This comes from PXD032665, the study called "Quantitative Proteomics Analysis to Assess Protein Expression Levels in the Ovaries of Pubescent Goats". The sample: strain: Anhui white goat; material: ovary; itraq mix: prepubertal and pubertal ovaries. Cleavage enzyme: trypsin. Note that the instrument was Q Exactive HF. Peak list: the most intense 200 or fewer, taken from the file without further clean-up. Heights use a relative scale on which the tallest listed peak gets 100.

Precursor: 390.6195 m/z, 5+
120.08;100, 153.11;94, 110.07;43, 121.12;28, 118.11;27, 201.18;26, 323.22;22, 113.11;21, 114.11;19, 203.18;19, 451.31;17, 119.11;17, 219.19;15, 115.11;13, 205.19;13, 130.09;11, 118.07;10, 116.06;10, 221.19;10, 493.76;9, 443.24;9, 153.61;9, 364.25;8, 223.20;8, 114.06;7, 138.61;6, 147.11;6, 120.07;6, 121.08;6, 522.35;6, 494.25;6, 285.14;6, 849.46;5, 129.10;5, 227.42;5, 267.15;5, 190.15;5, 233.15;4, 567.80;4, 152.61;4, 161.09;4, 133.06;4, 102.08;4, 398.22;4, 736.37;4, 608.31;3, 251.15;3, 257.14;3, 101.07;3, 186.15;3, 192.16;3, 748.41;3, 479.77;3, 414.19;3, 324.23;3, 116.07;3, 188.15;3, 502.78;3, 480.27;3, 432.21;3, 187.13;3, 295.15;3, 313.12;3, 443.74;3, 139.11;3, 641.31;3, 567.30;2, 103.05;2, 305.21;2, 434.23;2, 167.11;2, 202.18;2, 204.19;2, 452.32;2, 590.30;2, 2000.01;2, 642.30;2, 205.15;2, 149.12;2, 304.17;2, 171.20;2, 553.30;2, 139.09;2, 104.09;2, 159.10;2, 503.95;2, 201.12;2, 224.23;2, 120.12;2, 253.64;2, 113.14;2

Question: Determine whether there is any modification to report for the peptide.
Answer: Yes, it is modified: an iTRAQ 8-plex tag on the N-terminus and an iTRAQ 8-plex tag on K11.

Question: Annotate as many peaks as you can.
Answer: 451.31 [y1 +K[iTRAQ8plex]] | 522.35 [y2 +A] | 608.31 [b3 +[iTRAQ8plex]-TSD] | 736.37 [b4 +Q] | 849.46 [b5 +I] | 493.76 [b6++ +H] | 567.30 [b7++ +F] | 590.30 [b3-H2O] | 101.07 [imm Q] | 110.07 [imm H] | 113.11 [reporter] | 114.11 [reporter] | 115.11 [reporter] | 118.11 [reporter] | 119.11 [reporter] | 120.12 [reporter] | 121.12 [reporter] | 452.32 [y1 13C]

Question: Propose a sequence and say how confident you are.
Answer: [iTRAQ8plex]-TSDQIHFFFAK[iTRAQ8plex] [99%]